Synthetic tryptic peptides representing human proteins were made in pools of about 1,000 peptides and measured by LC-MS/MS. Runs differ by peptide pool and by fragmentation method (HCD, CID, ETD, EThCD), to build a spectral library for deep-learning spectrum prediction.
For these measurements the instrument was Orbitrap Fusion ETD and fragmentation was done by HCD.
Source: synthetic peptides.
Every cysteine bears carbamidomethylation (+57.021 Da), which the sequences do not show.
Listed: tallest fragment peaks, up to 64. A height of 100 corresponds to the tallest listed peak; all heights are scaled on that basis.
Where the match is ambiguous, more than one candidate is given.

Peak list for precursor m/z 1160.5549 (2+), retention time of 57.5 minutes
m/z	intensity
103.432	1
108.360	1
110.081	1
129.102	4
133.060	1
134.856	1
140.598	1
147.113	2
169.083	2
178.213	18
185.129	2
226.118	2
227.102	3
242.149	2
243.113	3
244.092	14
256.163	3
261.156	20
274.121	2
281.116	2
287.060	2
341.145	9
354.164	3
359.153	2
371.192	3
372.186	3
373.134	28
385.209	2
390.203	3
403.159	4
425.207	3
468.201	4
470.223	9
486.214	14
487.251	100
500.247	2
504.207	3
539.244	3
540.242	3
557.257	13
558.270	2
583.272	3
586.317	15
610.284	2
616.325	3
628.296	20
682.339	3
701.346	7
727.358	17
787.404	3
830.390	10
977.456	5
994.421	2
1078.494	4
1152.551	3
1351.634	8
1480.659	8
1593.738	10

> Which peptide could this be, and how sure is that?
DQELAAVLECLTFEDVPENK (confidence 99%)

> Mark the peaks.
129.10 [y1-H2O]; 147.11 [y1]; 185.13 [internal LA]; 227.10 [internal PE]; 242.15 [internal AAV]; 244.09 [b2]; 256.16 [internal LAA]; 261.16 [y2]; 274.12 [internal CL]; 341.15 [internal PEN]; 371.19 [internal QEL]; 372.19 [y3-H2O]; 373.13 [b3]; 385.21 [internal ELAA]; 390.20 [y3]; 403.16 [internal LEC]; 468.20 [b4-H2O]; 470.22 [y4-NH3]; 486.21 [b4]; 487.25 [y4]; 504.21 [internal ECLT]; 539.24 [b5-H2O]; 557.26 [b5]; 558.27 [b5 isotope]; 586.32 [y5]; 610.28 [b6-H2O]; 628.30 [b6]; 701.35 [y6]; 727.36 [b7]; 830.39 [y7]; 977.46 [y8]; 1078.49 [y9]; 1351.63 [y11]; 1480.66 [y12]; 1593.74 [y13]

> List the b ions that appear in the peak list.
b2, b3, b4, b5, b6 and b7.